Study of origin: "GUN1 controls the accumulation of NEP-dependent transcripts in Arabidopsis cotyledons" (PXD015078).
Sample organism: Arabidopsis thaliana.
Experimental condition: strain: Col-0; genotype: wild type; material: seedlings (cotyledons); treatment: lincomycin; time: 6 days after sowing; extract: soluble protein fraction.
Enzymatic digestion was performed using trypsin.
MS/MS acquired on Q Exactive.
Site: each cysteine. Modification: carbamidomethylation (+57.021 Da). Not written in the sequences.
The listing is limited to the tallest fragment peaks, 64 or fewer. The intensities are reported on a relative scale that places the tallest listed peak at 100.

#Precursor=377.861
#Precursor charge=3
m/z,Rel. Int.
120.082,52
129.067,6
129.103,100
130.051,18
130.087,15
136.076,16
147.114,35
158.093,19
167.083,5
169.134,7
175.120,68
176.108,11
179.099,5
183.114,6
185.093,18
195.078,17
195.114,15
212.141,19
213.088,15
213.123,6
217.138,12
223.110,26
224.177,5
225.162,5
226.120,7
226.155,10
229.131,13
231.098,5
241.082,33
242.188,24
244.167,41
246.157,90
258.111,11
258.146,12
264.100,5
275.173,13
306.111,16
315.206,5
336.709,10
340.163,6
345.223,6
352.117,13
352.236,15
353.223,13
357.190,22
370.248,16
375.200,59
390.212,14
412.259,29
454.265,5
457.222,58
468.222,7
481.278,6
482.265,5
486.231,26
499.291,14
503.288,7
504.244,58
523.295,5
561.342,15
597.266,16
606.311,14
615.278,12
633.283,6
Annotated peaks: 158.093 [y1-NH3], 175.120 [y1], 179.099 [y3-H2O²⁺], 224.177 [b2-H2O], 225.162 [b2-NH3], 229.131 [y2-NH3], 242.188 [b2], 246.157 [y2], 352.236 [b3-H2O], 353.223 [b3-NH3], 357.190 [y3-H2O], 370.248 [b3], 375.200 [y3], 481.278 [b4-H2O], 482.265 [b4-NH3], 486.231 [y4-H2O], 499.291 [b4], 504.244 [y4], 615.278 [y5-H2O], 633.283 [y5]
Putative peptide: KLQEEEEAR, confident, 99%
Formula: C46H78N14O19
Calculated monoisotopic mass: 1130.5568 Da
Explained intensity: 39%
Cleavages seen: 7 of 8
Observed mass: 1130.561 Da
Order not shown by the fragments: K1-L2